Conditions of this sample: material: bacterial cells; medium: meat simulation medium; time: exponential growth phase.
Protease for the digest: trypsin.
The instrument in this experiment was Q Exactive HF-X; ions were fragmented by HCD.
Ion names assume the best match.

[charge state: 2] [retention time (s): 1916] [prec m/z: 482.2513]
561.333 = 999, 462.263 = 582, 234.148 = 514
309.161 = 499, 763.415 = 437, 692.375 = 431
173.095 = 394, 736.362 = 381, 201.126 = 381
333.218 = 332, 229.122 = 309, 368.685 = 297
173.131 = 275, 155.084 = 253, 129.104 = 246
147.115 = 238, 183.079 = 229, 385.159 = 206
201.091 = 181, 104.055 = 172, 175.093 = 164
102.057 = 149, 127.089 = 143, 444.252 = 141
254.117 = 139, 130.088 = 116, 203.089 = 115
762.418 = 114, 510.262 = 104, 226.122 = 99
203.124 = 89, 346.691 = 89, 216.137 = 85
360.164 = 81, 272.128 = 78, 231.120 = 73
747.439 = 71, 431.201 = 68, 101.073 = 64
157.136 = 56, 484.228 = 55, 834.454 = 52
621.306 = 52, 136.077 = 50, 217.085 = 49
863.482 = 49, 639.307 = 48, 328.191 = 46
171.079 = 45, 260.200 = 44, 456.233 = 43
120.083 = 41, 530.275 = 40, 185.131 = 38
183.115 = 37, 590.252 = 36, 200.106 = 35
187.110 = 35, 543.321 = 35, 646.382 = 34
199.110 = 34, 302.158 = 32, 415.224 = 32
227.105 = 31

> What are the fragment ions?
147.115 y1 +K | 234.148 y2 +S | 333.218 y3 +V | 462.263 y4 +E | 561.333 y5 +V | 692.375 y6 +M | 346.691 y6++ | 763.415 y7 +A | 834.454 y8 +A | 201.091 b2 +EA | 272.128 b3 +A | 129.104 y1-H2O | 130.088 y1-NH3 | 216.137 y2-H2O | 444.252 y4-H2O | 543.321 y5-H2O | 183.079 b2-H2O | 254.117 b3-H2O | 385.159 b4-H2O | 484.228 b5-H2O | 102.057 a1 | 173.095 a2 | 175.093 internal AM-CO | 187.110 internal VS | 201.126 internal VE-CO | 203.089 internal AM | 203.124 internal MV-CO | 229.122 internal VE | 231.120 internal MV | 302.158 internal AMV | 328.191 internal VEV | 360.164 internal MVE | 415.224 internal VEVS | 431.201 internal AMVE | 104.055 Imm-M

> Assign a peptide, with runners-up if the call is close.
EAAMVEVSK (prob. 0.99)

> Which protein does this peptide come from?
Glutamyl-tRNA reductase (hemA, A0A1D2KTM0, Brochothrix thermosphacta), residues 312 to 320.

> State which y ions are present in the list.
y1, y2, y3, y4, y5, y6, y7 and y8.

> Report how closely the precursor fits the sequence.
Calculated m/z 482.2444 implies an error of +14.3 ppm.

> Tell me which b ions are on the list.
b2 and b3.